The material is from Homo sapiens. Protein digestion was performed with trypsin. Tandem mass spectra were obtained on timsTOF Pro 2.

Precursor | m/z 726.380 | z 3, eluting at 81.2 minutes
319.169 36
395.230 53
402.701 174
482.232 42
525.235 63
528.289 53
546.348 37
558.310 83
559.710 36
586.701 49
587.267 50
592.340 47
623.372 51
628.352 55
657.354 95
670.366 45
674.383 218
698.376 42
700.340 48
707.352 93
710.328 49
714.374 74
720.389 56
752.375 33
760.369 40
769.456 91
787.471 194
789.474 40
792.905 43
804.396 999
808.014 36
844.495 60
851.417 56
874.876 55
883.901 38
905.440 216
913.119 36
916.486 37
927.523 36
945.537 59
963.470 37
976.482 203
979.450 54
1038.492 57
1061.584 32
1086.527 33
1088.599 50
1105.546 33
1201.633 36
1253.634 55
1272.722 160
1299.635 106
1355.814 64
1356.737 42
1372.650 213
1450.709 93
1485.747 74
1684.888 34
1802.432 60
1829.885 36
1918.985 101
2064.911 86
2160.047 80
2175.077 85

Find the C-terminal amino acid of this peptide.
That is arginine (R).

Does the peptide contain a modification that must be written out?
No, there is none to report.

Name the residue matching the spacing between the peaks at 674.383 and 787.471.
Peak-to-peak difference 113.088; matches leucine or isoleucine (L/I), residue mass 113.084.

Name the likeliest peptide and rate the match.
QIIGYVIGTQQATPGPAYSGR (prob. 0.99)

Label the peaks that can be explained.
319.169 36 y3
395.230 53 b4-NH3
402.701 174 y8^2
482.232 42 y4
525.235 63 ?
528.289 53 ?
546.348 37 ?
558.310 83 ?
559.710 36 ?
586.701 49 ?
587.267 50 ?
592.340 47 ?
623.372 51 ?
628.352 55 ?
657.354 95 b6-NH3
670.366 45 ?
674.383 218 b6
698.376 42 ?
700.340 48 ?
707.352 93 y7
710.328 49 ?
714.374 74 ?
720.389 56 ?
752.375 33 y15^2
760.369 40 ?
769.456 91 b7-H2O
787.471 194 b7
789.474 40 ?
792.905 43 y16-H2O^2
804.396 999 y8
808.014 36 ?
844.495 60 b8
851.417 56 ?
874.876 55 ?
883.901 38 ?
905.440 216 y9
913.119 36 ?
916.486 37 ?
927.523 36 b9-H2O
945.537 59 b9
963.470 37 ?
976.482 203 y10
979.450 54 ?
1038.492 57 ?
1061.584 32 ?
1086.527 33 y11-H2O
1088.599 50 ?
1105.546 33 ?
1201.633 36 b11
1253.634 55 ?
1272.722 160 ?
1299.635 106 ?
1355.814 64 ?
1356.737 42 ?
1372.650 213 y14-H2O
1450.709 93 ?
1485.747 74 y15-H2O
1684.888 34 ?
1802.432 60 ?
1829.885 36 ?
1918.985 101 y19-NH3
2064.911 86 ?
2160.047 80 ?
2175.077 85 ?

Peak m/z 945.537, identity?
m/z 945.537 is b9: the first 9 residues (QIIGYVIGT), charge 1+.

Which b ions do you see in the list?
b6, b7, b8, b9 and b11.